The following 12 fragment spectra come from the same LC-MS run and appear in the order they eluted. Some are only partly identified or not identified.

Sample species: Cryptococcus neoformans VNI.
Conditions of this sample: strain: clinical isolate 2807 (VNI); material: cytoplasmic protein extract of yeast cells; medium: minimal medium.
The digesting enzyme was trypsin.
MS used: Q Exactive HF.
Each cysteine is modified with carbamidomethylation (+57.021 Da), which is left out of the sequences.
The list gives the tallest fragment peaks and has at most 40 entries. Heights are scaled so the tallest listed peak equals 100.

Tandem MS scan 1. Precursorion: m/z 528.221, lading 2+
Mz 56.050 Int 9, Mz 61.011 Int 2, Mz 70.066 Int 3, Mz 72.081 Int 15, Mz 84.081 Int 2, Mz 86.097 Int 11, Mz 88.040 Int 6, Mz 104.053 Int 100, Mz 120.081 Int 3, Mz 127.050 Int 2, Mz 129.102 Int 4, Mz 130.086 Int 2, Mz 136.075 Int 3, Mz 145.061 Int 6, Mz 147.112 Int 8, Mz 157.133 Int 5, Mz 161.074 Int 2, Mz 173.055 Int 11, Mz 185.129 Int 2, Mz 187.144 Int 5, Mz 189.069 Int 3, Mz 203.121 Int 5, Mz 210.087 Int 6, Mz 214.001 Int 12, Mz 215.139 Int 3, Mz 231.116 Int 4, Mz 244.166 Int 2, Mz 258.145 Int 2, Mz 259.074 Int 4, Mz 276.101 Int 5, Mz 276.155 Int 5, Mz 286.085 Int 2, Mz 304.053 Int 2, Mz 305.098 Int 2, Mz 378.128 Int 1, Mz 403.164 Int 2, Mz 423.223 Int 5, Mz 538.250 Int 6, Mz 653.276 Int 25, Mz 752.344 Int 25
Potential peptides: {"DGMVDDFEK": 0.99}
PTMs: none
Protein: Aconitate hydratase, mitochondrial (CNAG_01137, J9VL89)
Protein's organism: Cryptococcus neoformans
Peak assignments:
147.112 → y1
276.155 → y2
423.223 → y3
538.250 → y4
653.276 → y5
752.344 → y6
173.055 → b2
403.164 → b4
129.102 → y1-H2O
130.086 → y1-NH3
258.145 → y2-H2O
286.085 → b3-H2O
88.040 → a1
145.061 → a2
276.101 → a3
161.074 → int. GM-CO
189.069 → int. GM
203.121 → int. MV-CO
231.116 → int. MV
378.128 → int. DDF
72.081 → V immonium
84.081 → K-NH3 immonium
104.053 → M immonium
120.081 → F immonium

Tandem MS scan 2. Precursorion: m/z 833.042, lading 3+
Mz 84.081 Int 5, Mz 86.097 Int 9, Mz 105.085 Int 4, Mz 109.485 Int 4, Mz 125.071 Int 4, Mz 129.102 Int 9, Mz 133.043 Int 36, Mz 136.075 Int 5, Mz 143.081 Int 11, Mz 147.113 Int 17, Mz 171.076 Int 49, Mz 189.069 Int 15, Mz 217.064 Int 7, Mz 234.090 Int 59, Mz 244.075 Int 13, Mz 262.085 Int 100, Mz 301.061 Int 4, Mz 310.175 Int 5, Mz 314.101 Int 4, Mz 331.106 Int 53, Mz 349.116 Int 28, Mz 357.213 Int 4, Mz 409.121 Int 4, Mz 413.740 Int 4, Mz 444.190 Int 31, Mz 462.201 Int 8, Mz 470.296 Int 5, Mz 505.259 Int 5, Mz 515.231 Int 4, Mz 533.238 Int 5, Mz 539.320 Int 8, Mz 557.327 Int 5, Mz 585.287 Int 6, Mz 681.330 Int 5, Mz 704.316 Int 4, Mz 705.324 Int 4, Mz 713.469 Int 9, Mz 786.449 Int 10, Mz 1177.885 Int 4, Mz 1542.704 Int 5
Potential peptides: {"CTSIACFLHNKYDSSQSSTYK": 0.90}
PTMs: only the fixed ones
Protein: Saccharopepsin (CNAG_00581, J9VH59)
Protein's organism: Cryptococcus neoformans
Peak assignments:
147.113 → y1
310.175 → y2
585.287 → y5
704.316 → y12++
262.085 → b2
349.116 → b3
462.201 → b4
533.238 → b5
129.102 → y1-H2O
244.075 → b2-H2O
331.106 → b3-H2O
444.190 → b4-H2O
515.231 → b5-H2O
133.043 → a1
234.090 → a2
84.081 → K-NH3 immonium
86.097 → L/I immonium
136.075 → Y immonium

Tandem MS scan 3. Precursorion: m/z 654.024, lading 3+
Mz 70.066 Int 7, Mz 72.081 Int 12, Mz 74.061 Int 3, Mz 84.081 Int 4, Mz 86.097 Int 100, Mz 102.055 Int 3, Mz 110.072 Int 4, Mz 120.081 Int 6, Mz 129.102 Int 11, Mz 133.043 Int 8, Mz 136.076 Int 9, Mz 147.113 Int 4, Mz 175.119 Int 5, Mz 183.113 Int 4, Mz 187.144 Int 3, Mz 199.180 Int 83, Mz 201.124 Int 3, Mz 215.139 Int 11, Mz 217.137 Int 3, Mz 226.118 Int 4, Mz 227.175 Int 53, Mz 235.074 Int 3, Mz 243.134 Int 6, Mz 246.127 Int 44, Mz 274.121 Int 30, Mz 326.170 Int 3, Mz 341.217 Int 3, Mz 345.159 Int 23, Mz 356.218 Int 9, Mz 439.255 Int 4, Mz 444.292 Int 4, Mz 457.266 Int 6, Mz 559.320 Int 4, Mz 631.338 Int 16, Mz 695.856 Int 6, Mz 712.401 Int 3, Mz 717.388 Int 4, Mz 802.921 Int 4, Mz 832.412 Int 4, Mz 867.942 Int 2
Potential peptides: {"ILETIESHLGVHPGQTTK": 0.90}
PTMs: none
Protein: NADH dehydrogenase (Ubiquinone) flavoprotein 2 (CNAG_01470, J9VT93)
Protein's organism: Cryptococcus neoformans
Peak assignments:
147.113 → y1
74.061 → y1++
631.338 → y6
695.856 → y13++
802.921 → y15++
227.175 → b2
356.218 → b3
457.266 → b4
129.102 → y1-H2O
439.255 → b4-H2O
199.180 → a2
187.144 → int. TI-CO
215.139 → int. TI
243.134 → int. LE
70.066 → P immonium
72.081 → V immonium
84.081 → K-NH3 immonium
86.097 → L/I immonium
102.055 → E immonium
110.072 → H immonium
Probably mixed in: CIAMDGTDGLVR (2+, m/z 654.31): y1 175.119, b2 274.121, b3 345.159, y4 444.292, y5 559.320, y7 717.388, y8 832.412

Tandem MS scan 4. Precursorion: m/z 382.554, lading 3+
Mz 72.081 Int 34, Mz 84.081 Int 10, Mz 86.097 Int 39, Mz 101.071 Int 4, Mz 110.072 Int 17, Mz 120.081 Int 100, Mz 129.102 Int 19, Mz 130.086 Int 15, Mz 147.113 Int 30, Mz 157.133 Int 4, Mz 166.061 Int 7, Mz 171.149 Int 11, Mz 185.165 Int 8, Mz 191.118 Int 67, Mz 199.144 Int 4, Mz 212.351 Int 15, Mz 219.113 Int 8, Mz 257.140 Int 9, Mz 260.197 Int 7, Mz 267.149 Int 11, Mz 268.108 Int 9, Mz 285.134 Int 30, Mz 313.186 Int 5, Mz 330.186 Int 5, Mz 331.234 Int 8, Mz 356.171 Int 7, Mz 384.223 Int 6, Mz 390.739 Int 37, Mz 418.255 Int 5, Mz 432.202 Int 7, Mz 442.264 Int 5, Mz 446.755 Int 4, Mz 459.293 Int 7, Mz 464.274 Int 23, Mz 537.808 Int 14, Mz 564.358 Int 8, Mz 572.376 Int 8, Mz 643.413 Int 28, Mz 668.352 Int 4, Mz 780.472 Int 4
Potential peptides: {"AFFHAIQALK": 0.99}
PTMs: none
Protein: Phosphoribosylformylglycinamidine synthase (CNAG_04192, J9VWG3)
Protein's organism: Cryptococcus neoformans
Peak assignments:
147.113 → y1
260.197 → y2
331.234 → y3
459.293 → y4
572.376 → y5
643.413 → y6
780.472 → y7
390.739 → y7++
464.274 → y8++
537.808 → y9++
219.113 → b2
129.102 → y1-H2O
130.086 → y1-NH3
442.264 → y4-NH3
191.118 → a2
257.140 → int. FH-CO
285.134 → int. FH
313.186 → int. AIQ
356.171 → int. FHA
384.223 → int. AIQA
432.202 → int. FFH
84.081 → K-NH3 immonium
86.097 → L/I immonium
101.071 → Q immonium
110.072 → H immonium
120.081 → F immonium

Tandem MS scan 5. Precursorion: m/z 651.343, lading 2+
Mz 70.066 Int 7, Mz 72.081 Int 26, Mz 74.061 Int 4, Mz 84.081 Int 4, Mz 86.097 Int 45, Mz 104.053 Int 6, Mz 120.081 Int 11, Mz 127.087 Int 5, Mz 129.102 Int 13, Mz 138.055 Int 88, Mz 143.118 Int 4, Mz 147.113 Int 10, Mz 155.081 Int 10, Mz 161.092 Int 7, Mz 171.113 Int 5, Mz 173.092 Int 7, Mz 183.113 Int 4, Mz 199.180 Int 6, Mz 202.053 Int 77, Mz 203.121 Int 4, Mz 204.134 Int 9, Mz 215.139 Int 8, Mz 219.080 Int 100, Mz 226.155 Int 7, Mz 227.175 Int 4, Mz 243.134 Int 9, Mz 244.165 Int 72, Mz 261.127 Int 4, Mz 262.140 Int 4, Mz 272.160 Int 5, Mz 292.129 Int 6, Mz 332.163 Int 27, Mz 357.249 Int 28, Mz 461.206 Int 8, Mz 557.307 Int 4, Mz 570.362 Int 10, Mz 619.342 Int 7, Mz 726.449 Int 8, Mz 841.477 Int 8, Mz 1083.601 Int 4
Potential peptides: {"AM[Oxidation]LEDGVNVLPK": 0.99}
PTMs: oxidation on M2
Protein: Spermidine synthase (CNAG_03476, J9VTF4)
Protein's organism: Cryptococcus neoformans
Peak assignments:
147.113 → y1
244.165 → y2
357.249 → y3
570.362 → y5
726.449 → y7
841.477 → y8
1083.601 → y10
219.080 → b2
332.163 → b3
461.206 → b4
129.102 → y1-H2O
226.155 → y2-H2O
155.081 → b2-CH4SO
619.342 → prec-CH4SO++
215.139 → int. LE-CO
243.134 → int. LE
261.127 → int. M[Oxidation]L
70.066 → P immonium
72.081 → V immonium
84.081 → K-NH3 immonium
86.097 → L/I immonium
104.053 → M immonium

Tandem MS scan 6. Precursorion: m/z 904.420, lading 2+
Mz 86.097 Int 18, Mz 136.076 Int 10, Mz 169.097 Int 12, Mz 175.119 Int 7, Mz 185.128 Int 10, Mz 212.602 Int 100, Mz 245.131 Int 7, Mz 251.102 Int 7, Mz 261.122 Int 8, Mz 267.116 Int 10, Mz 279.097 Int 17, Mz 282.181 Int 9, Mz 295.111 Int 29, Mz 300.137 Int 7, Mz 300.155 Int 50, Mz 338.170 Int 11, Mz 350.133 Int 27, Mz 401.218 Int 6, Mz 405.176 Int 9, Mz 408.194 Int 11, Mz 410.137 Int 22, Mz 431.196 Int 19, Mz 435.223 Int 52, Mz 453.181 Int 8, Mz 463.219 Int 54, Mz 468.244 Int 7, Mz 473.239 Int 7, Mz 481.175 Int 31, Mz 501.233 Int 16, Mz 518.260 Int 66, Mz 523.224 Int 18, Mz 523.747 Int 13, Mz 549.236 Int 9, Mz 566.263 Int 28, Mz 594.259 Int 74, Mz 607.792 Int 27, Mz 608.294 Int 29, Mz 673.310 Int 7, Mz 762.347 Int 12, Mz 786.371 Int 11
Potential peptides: {"LADYMPAPYPNEEAAR": 0.90}
PTMs: none
Protein: quinol--cytochrome-c reductase (CNAG_05909, J9VUE0)
Protein's organism: Cryptococcus neoformans
Peak assignments:
175.119 → y1
786.371 → y7
523.747 → y9++
607.792 → y11++
673.310 → y12++
185.128 → b2
300.155 → b3
463.219 → b4
594.259 → b5
762.347 → b7
435.223 → a4
566.263 → a5
300.137 → int. MPA
350.133 → int. ADY
410.137 → int. DYM
481.175 → int. ADYM
86.097 → L/I immonium
136.076 → Y immonium
608.294 → y11++ isotope

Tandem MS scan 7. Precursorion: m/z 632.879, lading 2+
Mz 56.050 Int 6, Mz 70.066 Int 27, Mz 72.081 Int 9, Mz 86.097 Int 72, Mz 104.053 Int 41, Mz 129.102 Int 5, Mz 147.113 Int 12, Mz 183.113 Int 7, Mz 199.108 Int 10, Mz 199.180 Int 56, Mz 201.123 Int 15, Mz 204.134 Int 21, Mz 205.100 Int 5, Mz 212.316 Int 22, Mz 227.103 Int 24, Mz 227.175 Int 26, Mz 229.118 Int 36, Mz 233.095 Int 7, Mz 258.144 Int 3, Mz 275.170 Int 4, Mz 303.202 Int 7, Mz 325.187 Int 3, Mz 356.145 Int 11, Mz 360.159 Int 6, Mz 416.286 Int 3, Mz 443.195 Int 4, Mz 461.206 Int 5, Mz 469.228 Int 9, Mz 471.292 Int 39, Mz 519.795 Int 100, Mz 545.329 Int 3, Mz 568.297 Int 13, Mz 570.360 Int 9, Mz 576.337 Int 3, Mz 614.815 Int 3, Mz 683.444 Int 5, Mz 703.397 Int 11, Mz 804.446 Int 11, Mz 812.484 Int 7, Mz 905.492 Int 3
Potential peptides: {"IIPEELVPVQK": 0.50, "LIPEELVPVQK": 0.50}
The I/L forms fit the peaks equally well.
Peak assignments (best match):
147.113 → y1
275.170 → y2
471.292 → y4
570.360 → y5
683.444 → y6
812.484 → y7
519.795 → y9++
576.337 → y10++
227.175 → b2
129.102 → y1-H2O
258.144 → y2-NH3
199.180 → a2
199.108 → int. PE-CO
227.103 → int. PE
325.187 → int. PVQ
356.145 → int. PEE
469.228 → int. IPEE
568.297 → int. PEELV
70.066 → P immonium
72.081 → V immonium
86.097 → L/I immonium
Probably mixed in: LDMTTASELVGK (2+, m/z 632.83): y2 204.134, b2 229.118, y3 303.202, b3 360.159, y4 416.286, b4 461.206, y5 545.329, y7 703.397, y8 804.446, y9 905.492

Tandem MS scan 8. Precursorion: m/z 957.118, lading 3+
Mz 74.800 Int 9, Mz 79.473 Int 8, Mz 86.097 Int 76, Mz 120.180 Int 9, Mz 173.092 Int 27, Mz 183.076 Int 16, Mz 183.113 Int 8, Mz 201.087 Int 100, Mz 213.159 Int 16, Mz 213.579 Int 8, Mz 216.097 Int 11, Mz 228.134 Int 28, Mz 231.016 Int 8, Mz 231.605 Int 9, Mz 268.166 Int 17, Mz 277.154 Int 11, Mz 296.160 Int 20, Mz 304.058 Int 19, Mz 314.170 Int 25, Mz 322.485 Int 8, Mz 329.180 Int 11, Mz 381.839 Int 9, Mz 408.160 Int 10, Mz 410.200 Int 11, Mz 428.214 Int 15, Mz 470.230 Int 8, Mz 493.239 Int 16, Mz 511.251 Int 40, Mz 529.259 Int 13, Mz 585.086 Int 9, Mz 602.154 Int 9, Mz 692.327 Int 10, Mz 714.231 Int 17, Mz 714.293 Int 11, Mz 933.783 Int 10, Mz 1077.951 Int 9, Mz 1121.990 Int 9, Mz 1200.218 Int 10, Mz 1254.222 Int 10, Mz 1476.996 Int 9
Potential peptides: {"EALNTYLTAAQGEEEKYSHIEESEK": 0.60}
Peak assignments:
201.087 → b2
314.170 → b3
428.214 → b4
529.259 → b5
692.327 → b6
183.076 → b2-H2O
296.160 → b3-H2O
410.200 → b4-H2O
511.251 → b5-H2O
173.092 → a2
216.097 → int. NT
228.134 → int. LN
277.154 → int. YL
329.180 → int. LNT
86.097 → L/I immonium

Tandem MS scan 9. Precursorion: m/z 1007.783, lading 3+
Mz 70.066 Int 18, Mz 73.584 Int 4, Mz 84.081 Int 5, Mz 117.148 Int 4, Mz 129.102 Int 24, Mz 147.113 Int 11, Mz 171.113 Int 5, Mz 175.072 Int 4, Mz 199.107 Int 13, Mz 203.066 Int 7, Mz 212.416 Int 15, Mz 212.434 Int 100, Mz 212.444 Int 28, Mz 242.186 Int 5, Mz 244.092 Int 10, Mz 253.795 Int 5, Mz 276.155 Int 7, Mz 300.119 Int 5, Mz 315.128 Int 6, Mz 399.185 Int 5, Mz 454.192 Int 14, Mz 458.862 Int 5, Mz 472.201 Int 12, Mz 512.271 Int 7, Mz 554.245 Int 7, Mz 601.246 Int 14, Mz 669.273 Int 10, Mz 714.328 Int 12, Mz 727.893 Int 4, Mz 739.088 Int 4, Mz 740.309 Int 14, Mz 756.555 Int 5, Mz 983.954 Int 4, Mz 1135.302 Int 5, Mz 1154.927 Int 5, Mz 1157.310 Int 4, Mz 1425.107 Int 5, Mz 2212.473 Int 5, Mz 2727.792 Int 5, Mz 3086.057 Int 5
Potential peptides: {"SDPTAEIKPGEEDAAENEAVDIADDYEK": 0.90}
PTMs: none
Protein: 6-phosphogluconolactonase (CNAG_02133, J9VQJ2)
Protein's organism: Cryptococcus neoformans
Peak assignments:
147.113 → y1
276.155 → y2
554.245 → y4
669.273 → y5
740.309 → y6
203.066 → b2
300.119 → b3
472.201 → b5
601.246 → b6
714.328 → b7
129.102 → y1-H2O
454.192 → b5-H2O
175.072 → a2
315.128 → int. AEN
399.185 → int. PTAE
512.271 → int. PTAEI
70.066 → P immonium
84.081 → K-NH3 immonium

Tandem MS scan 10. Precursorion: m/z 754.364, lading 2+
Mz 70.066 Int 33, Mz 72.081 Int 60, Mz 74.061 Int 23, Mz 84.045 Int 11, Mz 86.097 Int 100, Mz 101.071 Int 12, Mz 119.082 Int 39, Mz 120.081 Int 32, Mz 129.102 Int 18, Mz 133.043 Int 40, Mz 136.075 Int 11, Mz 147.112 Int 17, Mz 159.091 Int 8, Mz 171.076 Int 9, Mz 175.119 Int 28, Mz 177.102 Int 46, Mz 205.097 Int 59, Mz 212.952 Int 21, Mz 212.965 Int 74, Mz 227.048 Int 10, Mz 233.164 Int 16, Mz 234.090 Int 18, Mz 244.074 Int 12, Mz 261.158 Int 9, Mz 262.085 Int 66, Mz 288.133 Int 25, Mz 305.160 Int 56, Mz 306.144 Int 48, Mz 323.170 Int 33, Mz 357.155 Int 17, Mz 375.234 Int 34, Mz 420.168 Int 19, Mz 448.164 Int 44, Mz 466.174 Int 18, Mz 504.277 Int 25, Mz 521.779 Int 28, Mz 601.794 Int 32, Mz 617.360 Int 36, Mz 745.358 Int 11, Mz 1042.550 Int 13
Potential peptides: {"GFTCPNDVLESLR": 0.99}
PTMs: only the fixed ones
Protein: Capsular associated protein (CNAG_00600, J9VM07)
Protein's organism: Cryptococcus neoformans
Peak assignments:
175.119 → y1
375.234 → y3
504.277 → y4
617.360 → y5
1042.550 → y9
521.779 → y9++
601.794 → y10++
205.097 → b2
306.144 → b3
466.174 → b4
288.133 → b3-H2O
448.164 → b4-H2O
177.102 → a2
745.358 → prec-H2O++
234.090 → int. TC-CO
244.074 → int. TC-H2O
262.085 → int. TC
70.066 → P immonium
72.081 → V immonium
74.061 → T immonium
84.045 → E-H2O immonium
86.097 → L/I immonium
120.081 → F immonium
133.043 → C(cam) immonium

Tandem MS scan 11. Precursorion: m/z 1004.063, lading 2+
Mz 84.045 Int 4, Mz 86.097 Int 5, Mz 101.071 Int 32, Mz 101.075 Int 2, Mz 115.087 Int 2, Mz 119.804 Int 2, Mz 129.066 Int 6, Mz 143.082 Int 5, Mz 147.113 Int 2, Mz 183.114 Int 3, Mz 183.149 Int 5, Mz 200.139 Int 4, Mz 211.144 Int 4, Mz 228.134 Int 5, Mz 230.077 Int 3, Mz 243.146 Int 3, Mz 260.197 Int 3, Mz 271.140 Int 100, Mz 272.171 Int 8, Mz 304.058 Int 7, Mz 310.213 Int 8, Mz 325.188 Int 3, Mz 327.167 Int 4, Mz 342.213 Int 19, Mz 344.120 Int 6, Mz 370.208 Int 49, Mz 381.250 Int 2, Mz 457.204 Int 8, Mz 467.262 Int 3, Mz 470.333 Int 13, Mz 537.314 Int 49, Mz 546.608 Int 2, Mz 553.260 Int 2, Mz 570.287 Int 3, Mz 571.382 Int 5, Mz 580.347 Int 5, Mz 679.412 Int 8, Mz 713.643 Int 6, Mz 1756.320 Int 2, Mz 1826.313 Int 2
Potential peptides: {"AAQVPIVWEEVDVTPILK": 0.99}
PTMs: none
Protein: Isocitrate dehydrogenase [NAD] subunit 2, mitochondrial (CNAG_07363, J9VGW8)
Protein's organism: Cryptococcus neoformans
Peak assignments:
147.113 → y1
260.197 → y2
470.333 → y4
571.382 → y5
143.082 → b2
271.140 → b3
370.208 → b4
467.262 → b5
580.347 → b6
679.412 → b7
115.087 → a2
243.146 → a3
342.213 → a4
183.149 → int. PI-CO
200.139 → int. QV-CO
211.144 → int. PI
228.134 → int. QV
310.213 → int. VPI
325.188 → int. QVP
84.045 → E-H2O immonium
86.097 → L/I immonium
101.071 → Q immonium
Probably mixed in: DNNLLGEFDLNNIPPAPR (2+, m/z 1005.01): b2 230.077, y2 272.171, b3 344.120, b4 457.204, y5 537.314, b5 570.287

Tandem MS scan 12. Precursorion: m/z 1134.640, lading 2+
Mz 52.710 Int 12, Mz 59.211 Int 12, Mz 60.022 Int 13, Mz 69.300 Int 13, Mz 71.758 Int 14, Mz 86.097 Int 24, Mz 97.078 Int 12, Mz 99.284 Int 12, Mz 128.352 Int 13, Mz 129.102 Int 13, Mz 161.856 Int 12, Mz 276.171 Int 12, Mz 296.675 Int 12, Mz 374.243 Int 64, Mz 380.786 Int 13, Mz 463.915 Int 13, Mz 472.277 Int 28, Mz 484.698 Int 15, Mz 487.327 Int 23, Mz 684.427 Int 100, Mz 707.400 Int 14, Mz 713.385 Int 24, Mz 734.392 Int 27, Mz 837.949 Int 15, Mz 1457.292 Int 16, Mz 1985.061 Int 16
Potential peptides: {"LLFICSPGNPTGTLIPLDVIK": 0.60}
Peak assignments:
684.427 → y6
374.243 → b3
487.327 → b4
734.392 → b6
129.102 → y1-H2O
86.097 → L/I immonium